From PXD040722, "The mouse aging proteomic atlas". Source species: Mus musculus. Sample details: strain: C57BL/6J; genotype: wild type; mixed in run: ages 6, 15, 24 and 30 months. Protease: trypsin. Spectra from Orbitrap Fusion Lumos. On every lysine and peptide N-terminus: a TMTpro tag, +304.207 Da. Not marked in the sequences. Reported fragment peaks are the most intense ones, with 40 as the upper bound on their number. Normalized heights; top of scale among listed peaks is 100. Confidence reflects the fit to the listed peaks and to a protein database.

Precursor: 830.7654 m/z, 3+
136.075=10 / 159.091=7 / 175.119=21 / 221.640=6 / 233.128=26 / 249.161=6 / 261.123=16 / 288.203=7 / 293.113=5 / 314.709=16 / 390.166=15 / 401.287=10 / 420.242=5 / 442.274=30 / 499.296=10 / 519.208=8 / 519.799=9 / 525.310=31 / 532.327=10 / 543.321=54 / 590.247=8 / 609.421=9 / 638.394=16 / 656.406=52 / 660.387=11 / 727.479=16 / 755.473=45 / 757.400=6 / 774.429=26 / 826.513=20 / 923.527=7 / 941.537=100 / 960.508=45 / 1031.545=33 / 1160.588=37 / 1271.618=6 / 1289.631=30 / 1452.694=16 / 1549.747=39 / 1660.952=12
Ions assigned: 136.075 is imm Y, 159.091 is imm W, 175.119 is y1, 221.640 is b1 2+, 233.128 is int(PY-CO), 261.123 is int(PY), 288.203 is y2, 293.113 is int(YE), 390.166 is int(PYE), 401.287 is y3, 442.274 is b1, 519.208 is int(PYEE), 519.799 is b7 2+, 525.310 is b2-H2O, 532.327 is y4, 543.321 is b2, 590.247 is int(PYEEA), 638.394 is b3-H2O, 656.406 is b3, 660.387 is y5, 727.479 is a4, 755.473 is b4, 757.400 is y6-NH3, 774.429 is y6, 826.513 is b5, 923.527 is b6-H2O, 941.537 is b6, 960.508 is y7, 1031.545 is y8, 1160.588 is y9, 1271.618 is y10-H2O, 1289.631 is y10, 1452.694 is y11, 1549.747 is y12
Likeliest peptide: HTLVADPYEEAWNQMLLR
Chance of being right: 99%
Mods: only the fixed ones
Molecular formula: C106[13C]7H173N27[15N]2O32S
Calculated monoisotopic mass: 2489.2698 Da
Error: +1.8 ppm
Bonds covered: 17 of 17
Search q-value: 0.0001
Taxon: Mus musculus
Order taken from the database: none